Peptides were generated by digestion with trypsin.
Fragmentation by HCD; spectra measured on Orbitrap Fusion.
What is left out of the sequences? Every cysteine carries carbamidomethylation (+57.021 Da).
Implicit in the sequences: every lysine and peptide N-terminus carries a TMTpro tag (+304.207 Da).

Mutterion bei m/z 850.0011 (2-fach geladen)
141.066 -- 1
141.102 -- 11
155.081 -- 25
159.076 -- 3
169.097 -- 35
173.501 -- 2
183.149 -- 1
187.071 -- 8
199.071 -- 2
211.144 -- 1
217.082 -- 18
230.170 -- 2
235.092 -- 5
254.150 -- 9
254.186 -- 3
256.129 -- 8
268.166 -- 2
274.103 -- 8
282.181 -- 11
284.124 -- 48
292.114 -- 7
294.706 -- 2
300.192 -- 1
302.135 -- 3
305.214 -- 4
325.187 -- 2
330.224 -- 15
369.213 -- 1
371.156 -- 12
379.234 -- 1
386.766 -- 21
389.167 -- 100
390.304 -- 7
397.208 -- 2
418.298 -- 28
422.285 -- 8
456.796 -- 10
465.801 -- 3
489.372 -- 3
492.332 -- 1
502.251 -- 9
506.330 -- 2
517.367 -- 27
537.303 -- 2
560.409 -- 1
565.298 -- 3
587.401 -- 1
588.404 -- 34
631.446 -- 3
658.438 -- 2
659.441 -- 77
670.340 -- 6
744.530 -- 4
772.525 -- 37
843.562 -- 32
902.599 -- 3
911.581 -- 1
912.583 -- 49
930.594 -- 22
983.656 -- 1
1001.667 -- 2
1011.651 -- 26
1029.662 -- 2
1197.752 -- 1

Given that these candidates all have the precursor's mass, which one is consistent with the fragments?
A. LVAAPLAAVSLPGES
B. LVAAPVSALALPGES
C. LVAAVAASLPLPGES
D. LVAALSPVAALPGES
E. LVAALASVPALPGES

Choice E, LVAALASVPALPGES. Count the b and y ions that match: 10 for A, 9 for B, 9 for C, 10 for D and 14 for E.

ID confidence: 99%
Ion assignments:
ion	m/z
internal AS-H2O	141.066
internal PA-CO	141.102
internal PG	155.081
internal AS	159.076
internal PA	169.097
internal LP-CO	183.149
internal GE	187.071
internal LP	211.144
y(2)-H2O+	217.082
y(2)+	235.092
internal VPA	268.166
y(3)-H2O+	274.103
internal PAL	282.181
internal PGE	284.124
y(3)+	292.114
intact tag	305.214
y(4)-H2O+	371.156
internal PALP	379.234
y(4)+	389.167
a(1)+	390.304
internal LPGE	397.208
b(1)+	418.298
a(2)+	489.372
y(5)+	502.251
b(2)+	517.367
a(3)+	560.409
internal PALPGE	565.298
b(3)+	588.404
a(4)+	631.446
b(4)+	659.441
y(7)+	670.340
a(5)+	744.530
b(5)+	772.525
b(6)+	843.562
a(7)+	902.599
b(7)-H2O+	912.583
b(7)+	930.594
a(8)+	1001.667
b(8)-H2O+	1011.651
b(8)+	1029.662
b(10)+	1197.752